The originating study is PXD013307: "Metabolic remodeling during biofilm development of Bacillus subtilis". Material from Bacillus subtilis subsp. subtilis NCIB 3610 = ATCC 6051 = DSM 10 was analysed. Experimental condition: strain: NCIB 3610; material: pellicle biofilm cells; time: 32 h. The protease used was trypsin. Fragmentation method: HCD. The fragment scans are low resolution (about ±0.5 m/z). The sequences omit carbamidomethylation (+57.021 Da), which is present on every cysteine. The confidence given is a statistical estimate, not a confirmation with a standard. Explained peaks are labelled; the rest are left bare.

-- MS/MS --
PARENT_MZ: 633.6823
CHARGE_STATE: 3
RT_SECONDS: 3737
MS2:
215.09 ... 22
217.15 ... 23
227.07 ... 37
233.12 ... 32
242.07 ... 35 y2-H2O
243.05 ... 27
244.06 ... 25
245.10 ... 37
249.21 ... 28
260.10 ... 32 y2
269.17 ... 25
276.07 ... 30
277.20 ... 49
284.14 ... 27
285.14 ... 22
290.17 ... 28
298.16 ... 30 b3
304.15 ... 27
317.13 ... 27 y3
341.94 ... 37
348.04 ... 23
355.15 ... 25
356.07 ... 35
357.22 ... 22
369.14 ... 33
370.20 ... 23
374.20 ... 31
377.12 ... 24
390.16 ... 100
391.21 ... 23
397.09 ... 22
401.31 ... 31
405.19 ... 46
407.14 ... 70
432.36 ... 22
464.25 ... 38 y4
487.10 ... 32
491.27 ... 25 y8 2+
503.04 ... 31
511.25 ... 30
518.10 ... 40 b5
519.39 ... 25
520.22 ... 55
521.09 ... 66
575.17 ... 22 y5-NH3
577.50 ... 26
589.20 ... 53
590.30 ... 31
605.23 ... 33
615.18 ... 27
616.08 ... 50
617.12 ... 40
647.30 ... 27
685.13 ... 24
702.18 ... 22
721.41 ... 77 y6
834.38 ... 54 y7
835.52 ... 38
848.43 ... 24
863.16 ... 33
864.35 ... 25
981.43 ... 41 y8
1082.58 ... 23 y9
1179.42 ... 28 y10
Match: AILYGTTPTFLEQFGLK [99%]
Modified residues: none
Molecular formula: C91H139N19O25
Theoretical neutral mass: 1898.0190 Da
Error: +3.2 ppm
Explained intensity: 22%
Bond coverage: 10 of 16
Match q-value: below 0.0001
Organism: Bacillus subtilis
Order not shown by the fragments: A1-L3, Y4-G5, E12-Q13, L16-K17